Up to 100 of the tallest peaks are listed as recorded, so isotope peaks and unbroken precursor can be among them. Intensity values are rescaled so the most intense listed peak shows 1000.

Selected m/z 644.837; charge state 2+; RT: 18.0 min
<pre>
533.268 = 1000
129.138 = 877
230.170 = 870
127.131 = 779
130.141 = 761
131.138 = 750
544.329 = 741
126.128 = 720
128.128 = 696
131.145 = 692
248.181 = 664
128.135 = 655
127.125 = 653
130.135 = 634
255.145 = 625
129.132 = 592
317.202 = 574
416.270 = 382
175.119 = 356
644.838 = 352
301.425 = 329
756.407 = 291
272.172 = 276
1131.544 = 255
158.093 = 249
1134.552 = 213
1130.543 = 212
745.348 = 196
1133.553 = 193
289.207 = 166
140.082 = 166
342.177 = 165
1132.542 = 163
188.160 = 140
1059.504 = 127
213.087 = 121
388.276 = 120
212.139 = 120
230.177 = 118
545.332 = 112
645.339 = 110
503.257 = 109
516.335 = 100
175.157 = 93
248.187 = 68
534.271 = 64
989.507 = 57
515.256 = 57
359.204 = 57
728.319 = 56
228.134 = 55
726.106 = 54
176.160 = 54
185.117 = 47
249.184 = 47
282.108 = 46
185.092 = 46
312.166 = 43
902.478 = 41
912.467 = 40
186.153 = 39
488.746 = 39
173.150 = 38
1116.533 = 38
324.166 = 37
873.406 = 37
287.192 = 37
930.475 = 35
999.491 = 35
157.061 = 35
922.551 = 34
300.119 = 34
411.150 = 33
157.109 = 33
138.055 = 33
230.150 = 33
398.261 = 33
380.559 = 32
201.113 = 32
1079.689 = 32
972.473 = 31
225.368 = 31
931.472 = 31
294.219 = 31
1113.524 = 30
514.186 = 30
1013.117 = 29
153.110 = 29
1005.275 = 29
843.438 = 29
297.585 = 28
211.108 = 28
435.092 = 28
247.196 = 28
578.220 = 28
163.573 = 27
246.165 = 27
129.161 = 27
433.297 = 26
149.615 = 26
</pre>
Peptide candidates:
  [TMT6plex]-SVQPDSSSPR (99%)
Modified residues: a TMT 6/10/11-plex tag on the N-terminus | Monoisotopic mass: 1287.6622 Da | Intensity explained: 78% | Bonds covered: 8 of 9 | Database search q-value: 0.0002 | Source protein: Pecanex-like protein 1 (Pcnx1, Q9QYC1) | Observed mass: 1287.659 Da | Order taken from the database: P4-D5
Marked peaks: 175.119 [y1]; 272.172 [y2]; 359.204 [y3]; 533.268 [y5]; 745.348 [y7]; 873.406 [y8]; 972.473 [y9]; 317.202 [b1]; 416.270 [b2]; 544.329 [b3]; 756.407 [b5]; 843.438 [b6]; 930.475 [b7]; 157.109 [y1-H2O]; 158.093 [y1-NH3]; 255.145 [y2-NH3]; 342.177 [y3-NH3]; 515.256 [y5-H2O]; 728.319 [y7-NH3]; 398.261 [b2-H2O]; 912.467 [b7-H2O]; 999.491 [b8-H2O]; 289.207 [a1]; 388.276 [a2]; 516.335 [a3]; 902.478 [a7]; 644.838 [p^2]; 185.092 [internal-SP]; 213.087 [internal-PD]; 228.134 [internal-VQ]; 282.108 [internal-PDS-H2O]; 300.119 [internal-PDS]; 230.170 [tag ion]; 126.128 [tag reporter]; 127.125 [tag reporter]; 127.131 [tag reporter]; 128.128 [tag reporter]; 128.135 [tag reporter]; 129.132 [tag reporter]; 129.138 [tag reporter]; 130.135 [tag reporter]; 130.141 [tag reporter]; 131.138 [tag reporter]; 131.145 [tag reporter]; 534.271 [y5 iso1]; 545.332 [b3 iso1]; 645.339 [p^2 iso1]; 931.472 [b7 iso1]

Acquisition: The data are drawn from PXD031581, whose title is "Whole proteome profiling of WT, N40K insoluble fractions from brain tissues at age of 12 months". Sample species: Mus musculus. Conditions of this sample: run type: fraction series; material: hippocampus; time: 12 months of age; extract: RIPA-insoluble fraction (8 M urea, 2% SDS); tmt mix: wild type and N40K transgenic; fraction: 25. Proteolysis: trypsin. Instrument: Q Exactive HF; fragmentation: HCD.